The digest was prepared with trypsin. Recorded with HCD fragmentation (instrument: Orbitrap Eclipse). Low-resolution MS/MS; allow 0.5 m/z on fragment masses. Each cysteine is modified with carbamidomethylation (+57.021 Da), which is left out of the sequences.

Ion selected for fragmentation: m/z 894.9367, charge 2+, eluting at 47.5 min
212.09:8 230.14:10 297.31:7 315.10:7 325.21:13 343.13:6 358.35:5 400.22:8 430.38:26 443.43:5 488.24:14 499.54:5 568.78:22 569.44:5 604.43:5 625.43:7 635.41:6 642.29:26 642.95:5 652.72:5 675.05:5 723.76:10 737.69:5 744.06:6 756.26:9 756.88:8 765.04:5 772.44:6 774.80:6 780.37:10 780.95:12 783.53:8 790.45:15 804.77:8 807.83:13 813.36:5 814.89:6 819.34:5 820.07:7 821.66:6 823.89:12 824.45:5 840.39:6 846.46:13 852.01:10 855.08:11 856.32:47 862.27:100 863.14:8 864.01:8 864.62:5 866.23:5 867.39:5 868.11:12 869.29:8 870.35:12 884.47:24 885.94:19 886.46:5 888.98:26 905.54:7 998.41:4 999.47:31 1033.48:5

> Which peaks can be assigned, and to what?
430.38 = y4, 884.47 = y8, 999.47 = y9, 568.78 = y10++, 723.76 = y12++, 780.37 = y13++, 823.89 = y14++, 230.14 = b3, 343.13 = b4, 790.45 = b7, 905.54 = b8, 1033.48 = b9, 867.39 = y8-NH3, 212.09 = b3-H2O, 325.21 = b4-H2O, 488.24 = b5-H2O, 635.41 = b6-H2O, 772.44 = b7-H2O, 642.29 = y6 or y11++, 885.94 = precursor-H2O++

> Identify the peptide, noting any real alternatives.
AASIYFHDQNPDAALR (99%)